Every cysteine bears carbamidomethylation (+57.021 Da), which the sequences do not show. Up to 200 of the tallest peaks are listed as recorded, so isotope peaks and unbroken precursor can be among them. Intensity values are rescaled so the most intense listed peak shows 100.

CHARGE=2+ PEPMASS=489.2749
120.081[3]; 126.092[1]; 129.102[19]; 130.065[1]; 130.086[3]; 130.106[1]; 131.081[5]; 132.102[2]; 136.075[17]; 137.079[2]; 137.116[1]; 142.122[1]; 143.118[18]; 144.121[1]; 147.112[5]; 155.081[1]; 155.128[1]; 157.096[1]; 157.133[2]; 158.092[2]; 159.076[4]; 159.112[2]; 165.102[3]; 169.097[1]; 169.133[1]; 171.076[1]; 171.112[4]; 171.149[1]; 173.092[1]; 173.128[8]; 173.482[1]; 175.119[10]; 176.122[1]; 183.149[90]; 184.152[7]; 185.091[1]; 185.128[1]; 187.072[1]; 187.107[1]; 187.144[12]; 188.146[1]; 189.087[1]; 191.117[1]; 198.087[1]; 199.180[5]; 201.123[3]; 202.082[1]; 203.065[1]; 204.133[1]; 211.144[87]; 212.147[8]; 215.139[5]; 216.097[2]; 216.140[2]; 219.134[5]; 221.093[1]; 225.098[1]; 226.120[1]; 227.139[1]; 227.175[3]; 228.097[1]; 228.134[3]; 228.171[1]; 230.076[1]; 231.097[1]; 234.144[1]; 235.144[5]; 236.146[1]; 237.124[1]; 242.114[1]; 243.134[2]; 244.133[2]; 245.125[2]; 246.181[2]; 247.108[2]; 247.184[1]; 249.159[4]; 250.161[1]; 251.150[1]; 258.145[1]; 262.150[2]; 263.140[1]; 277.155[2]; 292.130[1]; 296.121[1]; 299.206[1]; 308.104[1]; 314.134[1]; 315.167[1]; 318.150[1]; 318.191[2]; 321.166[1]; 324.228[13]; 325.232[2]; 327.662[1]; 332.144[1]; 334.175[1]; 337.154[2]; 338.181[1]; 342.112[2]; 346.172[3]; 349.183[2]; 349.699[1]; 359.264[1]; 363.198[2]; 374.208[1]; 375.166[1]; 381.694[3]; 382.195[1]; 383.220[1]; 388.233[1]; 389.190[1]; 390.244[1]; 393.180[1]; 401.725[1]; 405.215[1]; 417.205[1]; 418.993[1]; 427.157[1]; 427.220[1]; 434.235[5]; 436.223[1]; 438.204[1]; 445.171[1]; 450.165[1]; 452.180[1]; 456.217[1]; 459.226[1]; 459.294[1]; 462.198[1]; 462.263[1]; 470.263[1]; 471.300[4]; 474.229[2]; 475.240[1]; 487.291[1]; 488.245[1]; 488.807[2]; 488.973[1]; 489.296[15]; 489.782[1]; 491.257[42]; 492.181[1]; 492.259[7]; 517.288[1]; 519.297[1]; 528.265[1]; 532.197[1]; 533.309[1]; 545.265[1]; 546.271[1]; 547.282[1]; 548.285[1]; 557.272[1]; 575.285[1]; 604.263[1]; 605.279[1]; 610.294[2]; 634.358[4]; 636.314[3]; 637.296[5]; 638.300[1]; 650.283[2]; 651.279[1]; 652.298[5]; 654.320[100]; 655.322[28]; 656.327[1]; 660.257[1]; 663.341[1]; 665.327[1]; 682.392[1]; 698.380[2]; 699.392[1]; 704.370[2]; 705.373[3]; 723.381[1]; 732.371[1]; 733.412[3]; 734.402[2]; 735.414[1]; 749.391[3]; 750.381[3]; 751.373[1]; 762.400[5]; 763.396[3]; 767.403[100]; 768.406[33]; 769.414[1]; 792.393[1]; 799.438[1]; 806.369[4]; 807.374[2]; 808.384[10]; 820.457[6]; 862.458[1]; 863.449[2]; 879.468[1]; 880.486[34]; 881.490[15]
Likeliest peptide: PLLINLS[Phospho]K (fairly high, 95%)
Chemical formula: C42H77N10O14P
Calculated mass: 976.5358 Da
Cleavages seen: 4 of 7
Source protein: Multiple C2 and transmembrane domain-containing protein 2 (MCTP2, Q6DN12)
Residues: 18-25
Neutral mass: 976.535 Da
Residues whose order the peaks leave open: I4-S7
Peak labels: 654.320 -> y(5); 767.403 -> y(6); 183.149 -> a(2); 211.144 -> b(2); 880.486 -> y(7); 768.406 -> y(6) iso1; 655.322 -> y(5) iso1; 129.102 -> y(1)-H2O; 881.490 -> y(7) iso1; 324.228 -> b(3); 212.147 -> b(2) iso1; 184.152 -> a(2) iso1; 147.112 -> y(1); 199.180 -> LL-CO internal; 637.296 -> y(5)-NH3; 636.314 -> y(5)-H2O; 750.381 -> y(6)-NH3; 227.175 -> LL internal; 130.086 -> y(1)-NH3; 228.134 -> IN internal; 749.391 -> y(6)-H2O; 325.232 -> b(3) iso1; 751.373 -> y(6)-NH3 iso1; 130.106 -> y(1)-H2O iso1; 638.300 -> y(5)-NH3 iso1; 656.327 -> y(5) iso2; 769.414 -> y(6) iso2; 327.662 -> y(5)²⁺

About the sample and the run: The specimen is from Homo sapiens. Acquisition instrument: Orbitrap Fusion.